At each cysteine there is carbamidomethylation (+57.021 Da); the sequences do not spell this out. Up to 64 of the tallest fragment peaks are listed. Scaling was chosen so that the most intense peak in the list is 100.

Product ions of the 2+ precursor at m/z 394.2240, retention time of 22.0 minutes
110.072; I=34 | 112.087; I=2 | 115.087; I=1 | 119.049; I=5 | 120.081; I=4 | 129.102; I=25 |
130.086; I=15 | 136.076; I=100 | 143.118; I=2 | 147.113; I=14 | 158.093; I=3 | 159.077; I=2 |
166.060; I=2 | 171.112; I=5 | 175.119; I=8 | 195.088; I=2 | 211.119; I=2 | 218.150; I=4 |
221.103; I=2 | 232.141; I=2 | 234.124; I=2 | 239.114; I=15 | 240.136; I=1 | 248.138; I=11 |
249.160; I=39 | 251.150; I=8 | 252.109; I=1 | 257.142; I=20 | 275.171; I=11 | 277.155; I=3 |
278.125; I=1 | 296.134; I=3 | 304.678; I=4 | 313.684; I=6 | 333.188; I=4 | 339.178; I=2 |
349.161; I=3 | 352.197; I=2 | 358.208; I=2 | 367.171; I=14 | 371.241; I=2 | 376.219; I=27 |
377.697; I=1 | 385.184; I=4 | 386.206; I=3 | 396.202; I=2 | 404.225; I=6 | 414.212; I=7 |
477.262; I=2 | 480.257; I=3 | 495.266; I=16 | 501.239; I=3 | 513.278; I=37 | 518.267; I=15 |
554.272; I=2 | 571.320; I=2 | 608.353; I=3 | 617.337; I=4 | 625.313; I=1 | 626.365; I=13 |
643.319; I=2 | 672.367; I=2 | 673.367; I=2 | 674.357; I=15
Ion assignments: y1 +R 175.119, y3 +GT 333.188, y4 +A 404.225, y5 +N 518.267, y6 +V 617.337, y7 +G 674.357, b2 +LG 171.112, y1-NH3 158.093, y5-NH3 501.239, a2 143.118, imm R-NH3 112.087
Peptide: LGVNAGTR, 90%
Modified residues: none | Calculated monoisotopic mass: 786.4348 Da | Share of listed intensity explained: 12% | Neutral mass: 786.433 Da | Order not fixed by the main ion series: G6-T7

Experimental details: Proteolytic enzyme: trypsin. The measurements used Q Exactive HF as the mass spectrometer and HCD for fragmentation.